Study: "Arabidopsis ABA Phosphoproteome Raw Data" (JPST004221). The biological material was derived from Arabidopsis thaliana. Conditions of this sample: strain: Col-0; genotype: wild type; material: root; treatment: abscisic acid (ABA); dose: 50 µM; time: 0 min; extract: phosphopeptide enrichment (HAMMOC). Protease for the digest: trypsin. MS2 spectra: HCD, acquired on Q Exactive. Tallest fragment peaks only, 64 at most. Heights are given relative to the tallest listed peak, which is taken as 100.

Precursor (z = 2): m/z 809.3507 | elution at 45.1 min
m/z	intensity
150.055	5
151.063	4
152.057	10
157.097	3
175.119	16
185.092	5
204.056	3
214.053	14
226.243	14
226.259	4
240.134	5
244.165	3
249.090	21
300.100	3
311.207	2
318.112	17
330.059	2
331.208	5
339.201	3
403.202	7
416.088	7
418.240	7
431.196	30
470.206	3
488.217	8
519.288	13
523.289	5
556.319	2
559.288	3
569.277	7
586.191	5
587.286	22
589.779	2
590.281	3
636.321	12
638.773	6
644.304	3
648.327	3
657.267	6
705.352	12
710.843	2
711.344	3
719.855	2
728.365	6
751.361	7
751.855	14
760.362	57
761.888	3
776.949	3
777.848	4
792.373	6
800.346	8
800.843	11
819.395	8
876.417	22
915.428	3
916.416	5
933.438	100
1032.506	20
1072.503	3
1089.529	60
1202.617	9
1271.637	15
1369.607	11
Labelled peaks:
y1: 175.119
y3: 331.208
y4: 418.240
y5: 519.288
y6: 648.327
y7: 705.352
y8: 819.395
y9: 876.417
y10: 933.438
y11: 1032.506
y12: 1089.529
y13: 1202.617
y14: 1369.607
b2: 249.090
b3: 416.088
b5: 586.191
y10-18: 915.428
y10-17: 916.416
y12-17: 1072.503
y14-98: 1271.637
y14-98^2: 636.321
b2-64: 185.092
b3-98: 318.112
b4-98: 431.196
b5-98: 488.217
b6-98: 587.286
b7-98: 644.304
parent-98^2: 760.362
parent-18^2: 800.346
parent-17^2: 800.843
GV internal: 157.097
Match: TM[Oxidation]S[Phospho]LGVGGNGETSGVR [high, 99%]
Molecular formula: C60H105N20O28PS
Matched intensity: 76%
Cleavages seen: 13 of 15